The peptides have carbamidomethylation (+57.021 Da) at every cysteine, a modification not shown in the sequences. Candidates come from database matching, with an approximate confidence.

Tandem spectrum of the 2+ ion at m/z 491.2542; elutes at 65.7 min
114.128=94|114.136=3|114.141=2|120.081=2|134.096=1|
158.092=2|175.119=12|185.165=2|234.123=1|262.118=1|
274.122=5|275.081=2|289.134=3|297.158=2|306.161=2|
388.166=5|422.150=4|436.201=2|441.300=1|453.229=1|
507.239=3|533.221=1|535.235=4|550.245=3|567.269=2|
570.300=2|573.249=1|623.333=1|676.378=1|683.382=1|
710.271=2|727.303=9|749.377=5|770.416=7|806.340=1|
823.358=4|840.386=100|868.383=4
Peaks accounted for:
| m/z | ion |
|---|---|
| 175.119 | y1 +R |
| 306.161 | y2 +M |
| 453.229 | y3 +F |
| 567.269 | y4 +N |
| 727.303 | y5 +C |
| 840.386 | y6 +L |
| 158.092 | y1-17 |
| 289.134 | y2-17 |
| 436.201 | y3-17 |
| 550.245 | y4-17 |
| 710.271 | y5-17 |
| 823.358 | y6-17 |
| 114.128 | a1 |
| 234.123 | int NF-28 |
| 262.118 | int NF |
| 274.122 | int LC |
| 275.081 | int CN |
| 388.166 | int LCN |
| 422.150 | int CNF |
| 535.235 | int LCNF |
| 120.081 | imm. F |
First choice: (+28.03)-LLCNFMR
Certainty: fairly confident
Runners-up: none
Calculated monoisotopic mass: 980.4936 Da
Precursor mass error: +0.3 ppm
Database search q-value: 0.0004
Precursor neutral mass: 980.494 Da
Order not fixed by the main ion series: none

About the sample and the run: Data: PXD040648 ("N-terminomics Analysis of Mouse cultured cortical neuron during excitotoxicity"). Sample: Mus musculus. Conditions of this sample: strain: C57BL/6; material: primary cortical neurons (embryonic, 7 days in vitro); medium: neurobasal medium with B27; extract: N-terminal peptide enrichment (TAILS); fraction: fraction 2. Proteolysis was carried out with trypsin. Instrument: LTQ Orbitrap (fragmentation by HCD).